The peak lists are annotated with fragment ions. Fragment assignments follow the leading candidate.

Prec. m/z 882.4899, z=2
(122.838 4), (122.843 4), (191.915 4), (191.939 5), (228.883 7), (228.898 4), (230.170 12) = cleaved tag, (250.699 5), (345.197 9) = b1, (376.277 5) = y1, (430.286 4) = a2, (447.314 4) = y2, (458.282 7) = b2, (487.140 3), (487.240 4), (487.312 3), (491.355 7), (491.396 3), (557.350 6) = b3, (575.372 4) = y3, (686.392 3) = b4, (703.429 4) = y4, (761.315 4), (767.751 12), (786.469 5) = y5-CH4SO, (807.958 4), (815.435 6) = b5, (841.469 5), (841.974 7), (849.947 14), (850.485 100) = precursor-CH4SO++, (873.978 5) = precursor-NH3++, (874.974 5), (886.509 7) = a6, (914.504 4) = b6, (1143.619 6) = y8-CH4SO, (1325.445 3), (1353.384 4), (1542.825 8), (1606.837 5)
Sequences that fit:
1. (tmt)-DIVEEVM(ox)QQAK(tmt), 99%
Modifications: a TMT 6/10/11-plex tag on the N-terminus, oxidation on M7 and a TMT 6/10/11-plex tag on K11 | Molecular formula: C70[13C]8H132N16[15N]2O25S | Monoisotopic mass: 1762.9541 Da | Share of listed intensity explained: 61% | Cleavages seen: 10 of 10 | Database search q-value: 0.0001 | Species: Lacticaseibacillus rhamnosus | Neutral mass: 1762.965 Da | Order not fixed by the main ion series: none

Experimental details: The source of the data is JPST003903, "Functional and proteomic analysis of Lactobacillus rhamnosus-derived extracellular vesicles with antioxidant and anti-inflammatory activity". Sample origin: Lacticaseibacillus rhamnosus. Recorded for this sample: strain: BS-Pro-8 (KCTC 15876BP); material: bacterial vesicles (extracellular vesicles and cell-derived vesicles, pooled); method: TMT 6-plex, nano-LC C18, Orbitrap Exploris 480; tmt channels: extracellular vesicles and cell-derived vesicles. Enzymatic digestion was performed using trypsin. Peptide fragmentation: HCD.